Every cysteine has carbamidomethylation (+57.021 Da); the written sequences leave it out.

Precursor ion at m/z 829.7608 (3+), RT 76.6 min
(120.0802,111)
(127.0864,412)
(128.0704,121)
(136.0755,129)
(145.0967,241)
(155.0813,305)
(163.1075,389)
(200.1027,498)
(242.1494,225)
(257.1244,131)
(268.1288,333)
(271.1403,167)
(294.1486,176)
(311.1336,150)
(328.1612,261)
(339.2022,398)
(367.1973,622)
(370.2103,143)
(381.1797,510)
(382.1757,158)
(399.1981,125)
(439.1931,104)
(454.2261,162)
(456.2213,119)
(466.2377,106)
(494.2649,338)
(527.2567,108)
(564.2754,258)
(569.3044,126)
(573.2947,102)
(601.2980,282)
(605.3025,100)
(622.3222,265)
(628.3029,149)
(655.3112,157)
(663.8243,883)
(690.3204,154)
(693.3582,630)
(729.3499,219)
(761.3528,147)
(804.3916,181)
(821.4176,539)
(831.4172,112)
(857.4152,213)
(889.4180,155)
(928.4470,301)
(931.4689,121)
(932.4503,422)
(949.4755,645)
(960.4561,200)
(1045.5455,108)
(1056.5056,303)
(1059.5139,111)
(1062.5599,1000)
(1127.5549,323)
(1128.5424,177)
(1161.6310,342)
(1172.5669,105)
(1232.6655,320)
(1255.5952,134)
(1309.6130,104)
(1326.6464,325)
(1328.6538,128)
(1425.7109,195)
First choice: GPP[Oxidation]VSFQQAQAQAVLQQAQLSM[Oxidation]K (likely); alternatively GP[Oxidation]PVSFQQAQAQAVLQQAQLSM[Oxidation]K (unlikely)
From protein: Alpha 4 type V collagen (Col5a3, Q9JI04)
Protein positions: 453-475
Species: Rattus norvegicus
Observed mass: 2486.261 Da
Explained peaks (first sequence):
| m/z | ion |
|---|---|
| 120.0802 | F immonium |
| 127.0864 | a2 |
| 155.0813 | b2 |
| 200.1027 | internal-QA |
| 242.1494 | internal-LQ |
| 257.1244 | internal-QQ |
| 268.1288 | b3 |
| 271.1403 | internal-AQA |
| 294.1486 | y2 |
| 328.1612 | internal-QQA |
| 339.2022 | a4 |
| 367.1973 | b4 |
| 370.2103 | internal-LQQ |
| 381.1797 | y3 |
| 399.1981 | internal-QAQA |
| 454.2261 | b5 |
| 456.2213 | internal-QQAQ |
| 466.2377 | y8-H2O^2+ |
| 494.2649 | y4 |
| 601.2980 | b6 |
| 622.3222 | y5 |
| 693.3582 | y6 |
| 729.3499 | b7 |
| 804.3916 | y7-NH3 |
| 821.4176 | y7 |
| 857.4152 | b8 |
| 928.4470 | b9 |
| 931.4689 | y8-H2O |
| 932.4503 | y8-NH3 |
| 949.4755 | y8 |
| 1056.5056 | b10 |
| 1062.5599 | y9 |
| 1127.5549 | b11 |
| 1161.6310 | y10 |
| 1232.6655 | y11 |
| 1255.5952 | b12 |
| 1309.6130 | b13-NH3 |
| 1326.6464 | b13 |
| 1425.7109 | b14 |

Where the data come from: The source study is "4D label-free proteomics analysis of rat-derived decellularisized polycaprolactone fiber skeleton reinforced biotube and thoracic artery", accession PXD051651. Source organism: Rattus norvegicus. Sample conditions: material: decellularized polycaprolactone fiber reinforced biotube. The proteins had been digested by trypsin. The measurements used Orbitrap Fusion as the mass spectrometer and HCD for fragmentation.